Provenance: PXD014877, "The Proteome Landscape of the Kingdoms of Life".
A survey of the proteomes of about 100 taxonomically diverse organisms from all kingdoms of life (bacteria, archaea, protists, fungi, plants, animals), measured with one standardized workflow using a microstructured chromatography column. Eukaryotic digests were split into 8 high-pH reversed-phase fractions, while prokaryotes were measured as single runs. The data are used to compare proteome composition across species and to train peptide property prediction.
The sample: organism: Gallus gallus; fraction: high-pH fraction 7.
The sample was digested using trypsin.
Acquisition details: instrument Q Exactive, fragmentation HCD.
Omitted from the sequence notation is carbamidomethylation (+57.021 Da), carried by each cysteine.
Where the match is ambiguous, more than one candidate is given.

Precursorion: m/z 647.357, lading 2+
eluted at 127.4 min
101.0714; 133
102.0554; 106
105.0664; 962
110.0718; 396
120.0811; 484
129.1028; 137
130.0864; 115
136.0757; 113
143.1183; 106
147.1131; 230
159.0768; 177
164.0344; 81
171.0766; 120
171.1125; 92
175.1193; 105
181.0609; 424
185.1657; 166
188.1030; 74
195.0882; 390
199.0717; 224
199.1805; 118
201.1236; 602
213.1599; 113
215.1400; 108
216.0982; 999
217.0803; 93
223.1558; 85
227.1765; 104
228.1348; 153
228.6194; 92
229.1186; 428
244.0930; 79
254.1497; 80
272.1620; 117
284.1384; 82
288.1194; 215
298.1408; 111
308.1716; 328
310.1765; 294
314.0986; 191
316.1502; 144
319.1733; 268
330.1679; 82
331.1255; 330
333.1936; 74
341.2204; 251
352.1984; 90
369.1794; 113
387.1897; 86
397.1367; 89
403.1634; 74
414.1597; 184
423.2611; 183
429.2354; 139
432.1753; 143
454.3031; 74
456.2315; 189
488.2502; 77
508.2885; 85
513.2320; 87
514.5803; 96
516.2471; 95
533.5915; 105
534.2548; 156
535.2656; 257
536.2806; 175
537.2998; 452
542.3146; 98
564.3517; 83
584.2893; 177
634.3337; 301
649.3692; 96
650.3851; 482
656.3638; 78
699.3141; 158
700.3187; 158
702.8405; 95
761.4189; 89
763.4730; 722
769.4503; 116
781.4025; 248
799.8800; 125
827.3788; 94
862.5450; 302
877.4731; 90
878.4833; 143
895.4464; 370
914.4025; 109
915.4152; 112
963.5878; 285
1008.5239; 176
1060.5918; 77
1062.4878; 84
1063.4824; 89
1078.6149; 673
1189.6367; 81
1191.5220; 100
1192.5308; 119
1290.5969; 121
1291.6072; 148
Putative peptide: SQDTVLLNLYK
Probability correct: 0.99
Not ruled out: none
Mods: none
Formula: C58H96N14O19
Matched intensity: 37%
Bond coverage: 9 of 10
From protein: Telomerase-binding protein EST1A (SMG6, A0A8V1AM23)
Observed mass: 1292.699 Da
Order not shown by the fragments: S1-Q2
Matched peaks:
ion	m/z
y1	147.1131
y2	310.1765
y3	423.2611
y4	537.2998
y5	650.3851
y6	763.4730
y7	862.5450
y8	963.5878
y9	1078.6149
b2	216.0982
b3	331.1255
b4	432.1753
y1-18	129.1028
y1-17	130.0864
b2-17	199.0717
b3-17	314.0986
b4-18	414.1597
b5-18	513.2320
a2	188.1030
int DTV-18	298.1408
int DTV	316.1502
int LLN	341.2204
int DTVL	429.2354
int LLNL	454.3031
imm(Q)	101.0714
imm(Y)	136.0757
Probably co-isolated: DLIGHIVEFSQDQHGSR (3+), giving y1 175.1193, b2 229.1186, y3 319.1733, y4 456.2315, b5 536.2806, y5 584.2893, b6 649.3692, y6 699.3141, y7 827.3788, b8 877.4731